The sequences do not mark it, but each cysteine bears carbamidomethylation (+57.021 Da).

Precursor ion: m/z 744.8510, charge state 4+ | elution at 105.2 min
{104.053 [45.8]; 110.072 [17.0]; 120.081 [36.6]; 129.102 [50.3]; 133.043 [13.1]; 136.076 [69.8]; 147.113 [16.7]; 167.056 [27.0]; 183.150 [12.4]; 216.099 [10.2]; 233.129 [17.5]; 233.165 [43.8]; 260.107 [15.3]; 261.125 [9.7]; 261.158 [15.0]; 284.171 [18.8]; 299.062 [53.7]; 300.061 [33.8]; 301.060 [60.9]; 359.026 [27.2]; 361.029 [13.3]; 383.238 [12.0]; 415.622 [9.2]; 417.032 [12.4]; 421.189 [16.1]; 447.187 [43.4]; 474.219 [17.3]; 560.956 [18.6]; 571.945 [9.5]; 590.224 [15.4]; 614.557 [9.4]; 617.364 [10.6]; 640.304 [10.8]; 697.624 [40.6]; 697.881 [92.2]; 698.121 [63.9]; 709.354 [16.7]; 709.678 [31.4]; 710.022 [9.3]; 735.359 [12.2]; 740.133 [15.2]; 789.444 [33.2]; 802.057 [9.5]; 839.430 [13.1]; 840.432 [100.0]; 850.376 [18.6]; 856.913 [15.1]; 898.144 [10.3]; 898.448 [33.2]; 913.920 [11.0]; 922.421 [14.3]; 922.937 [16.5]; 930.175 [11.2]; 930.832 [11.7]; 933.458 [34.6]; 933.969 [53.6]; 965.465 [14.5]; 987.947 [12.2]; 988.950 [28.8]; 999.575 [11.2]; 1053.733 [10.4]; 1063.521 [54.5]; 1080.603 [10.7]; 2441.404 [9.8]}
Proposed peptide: FLCTGGVDPYADPNTCKGDSGGPLIVHK with an M+1 precursor
Probability correct: 0.85
Modifications: only the fixed ones | Calculated mass: 2974.3953 Da | Explained intensity: 37%
Explained peaks: 840.432 y16++ | 136.076 imm Y | 1063.521 y20++ | 129.102 y1-H2O | 233.165 a2 | 447.187 int(DPYA) | 120.081 imm F | 933.458 y18++ | 284.171 y2 | 850.376 b8 | 110.072 imm H | 147.113 y1 | 709.354 y20+++ | 421.189 b3 | 261.158 b2 | 133.043 imm C(cam) | 735.359 b7 | 383.238 y3 | 216.099 int(TGG)

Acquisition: Sample: Mus musculus. Sample conditions: material: cerebrospinal fluid; time: adult. Enzymatic digestion was performed using trypsin. Peptides were fragmented with HCD and the spectra were recorded on Q Exactive.